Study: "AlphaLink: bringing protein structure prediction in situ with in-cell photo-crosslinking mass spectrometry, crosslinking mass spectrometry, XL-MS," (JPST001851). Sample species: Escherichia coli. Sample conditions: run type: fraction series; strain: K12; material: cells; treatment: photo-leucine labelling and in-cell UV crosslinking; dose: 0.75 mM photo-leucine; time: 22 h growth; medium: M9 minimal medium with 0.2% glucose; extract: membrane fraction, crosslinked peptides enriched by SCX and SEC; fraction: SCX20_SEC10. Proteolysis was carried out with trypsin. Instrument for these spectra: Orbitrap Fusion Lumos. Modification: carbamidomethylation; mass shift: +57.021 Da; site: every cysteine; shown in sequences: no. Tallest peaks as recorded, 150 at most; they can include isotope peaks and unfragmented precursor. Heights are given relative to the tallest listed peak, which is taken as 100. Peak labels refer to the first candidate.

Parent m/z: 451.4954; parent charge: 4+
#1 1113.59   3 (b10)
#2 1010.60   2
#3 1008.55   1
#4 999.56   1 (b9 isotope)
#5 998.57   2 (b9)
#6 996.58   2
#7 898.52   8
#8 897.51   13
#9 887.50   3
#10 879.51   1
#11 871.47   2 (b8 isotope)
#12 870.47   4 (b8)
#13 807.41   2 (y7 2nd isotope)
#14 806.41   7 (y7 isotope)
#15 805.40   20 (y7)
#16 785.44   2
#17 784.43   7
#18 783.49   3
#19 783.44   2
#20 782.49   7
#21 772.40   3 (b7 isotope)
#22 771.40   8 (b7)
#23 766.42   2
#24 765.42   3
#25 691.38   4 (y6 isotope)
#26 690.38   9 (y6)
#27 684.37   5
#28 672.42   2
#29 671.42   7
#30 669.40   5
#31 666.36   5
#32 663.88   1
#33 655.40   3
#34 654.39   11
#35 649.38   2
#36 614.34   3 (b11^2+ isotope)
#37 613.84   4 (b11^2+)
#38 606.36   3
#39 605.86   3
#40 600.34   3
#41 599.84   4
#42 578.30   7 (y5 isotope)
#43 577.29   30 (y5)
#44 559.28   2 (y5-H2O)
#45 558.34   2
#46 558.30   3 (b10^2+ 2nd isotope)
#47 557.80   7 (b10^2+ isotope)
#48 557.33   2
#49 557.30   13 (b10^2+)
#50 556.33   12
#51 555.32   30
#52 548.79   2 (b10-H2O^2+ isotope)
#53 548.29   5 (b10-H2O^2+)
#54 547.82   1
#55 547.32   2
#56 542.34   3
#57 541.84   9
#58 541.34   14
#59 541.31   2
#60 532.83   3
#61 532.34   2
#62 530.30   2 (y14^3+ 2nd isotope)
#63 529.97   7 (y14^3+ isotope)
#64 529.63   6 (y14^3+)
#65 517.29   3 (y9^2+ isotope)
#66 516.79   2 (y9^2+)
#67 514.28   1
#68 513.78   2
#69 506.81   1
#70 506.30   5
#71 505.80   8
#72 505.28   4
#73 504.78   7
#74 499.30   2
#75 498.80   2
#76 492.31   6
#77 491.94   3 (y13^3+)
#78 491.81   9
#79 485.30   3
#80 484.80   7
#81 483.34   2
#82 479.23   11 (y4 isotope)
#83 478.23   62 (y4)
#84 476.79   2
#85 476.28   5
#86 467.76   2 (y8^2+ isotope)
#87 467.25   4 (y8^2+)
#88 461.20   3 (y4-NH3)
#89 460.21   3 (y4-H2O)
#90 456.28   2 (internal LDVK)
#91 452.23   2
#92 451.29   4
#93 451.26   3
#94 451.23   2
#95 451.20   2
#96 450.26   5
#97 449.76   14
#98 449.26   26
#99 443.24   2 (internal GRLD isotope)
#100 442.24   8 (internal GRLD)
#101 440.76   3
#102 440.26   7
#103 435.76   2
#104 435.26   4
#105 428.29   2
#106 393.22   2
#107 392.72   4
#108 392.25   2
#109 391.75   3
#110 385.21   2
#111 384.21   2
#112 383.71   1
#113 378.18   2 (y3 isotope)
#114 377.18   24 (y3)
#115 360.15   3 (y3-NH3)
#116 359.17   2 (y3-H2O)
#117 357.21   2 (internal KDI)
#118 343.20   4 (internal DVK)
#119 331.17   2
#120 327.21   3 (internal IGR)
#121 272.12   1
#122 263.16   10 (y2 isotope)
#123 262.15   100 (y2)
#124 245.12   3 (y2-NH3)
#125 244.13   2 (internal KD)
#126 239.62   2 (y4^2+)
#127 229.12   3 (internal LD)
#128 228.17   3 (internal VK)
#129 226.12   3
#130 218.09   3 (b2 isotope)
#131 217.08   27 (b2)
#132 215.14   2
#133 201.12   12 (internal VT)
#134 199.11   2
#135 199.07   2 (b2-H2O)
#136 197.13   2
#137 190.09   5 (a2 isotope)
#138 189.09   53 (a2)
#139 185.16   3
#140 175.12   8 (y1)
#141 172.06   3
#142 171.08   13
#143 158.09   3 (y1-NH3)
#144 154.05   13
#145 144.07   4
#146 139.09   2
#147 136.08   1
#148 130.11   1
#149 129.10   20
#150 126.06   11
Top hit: SEIGRLDVKDIVTDSR (0.99)
Modified residues: none; Precursor error: -0.5 ppm; Share of listed intensity explained: 55%; Taxon: Escherichia coli; Stretches of unproven order: S1-E2, G4-D7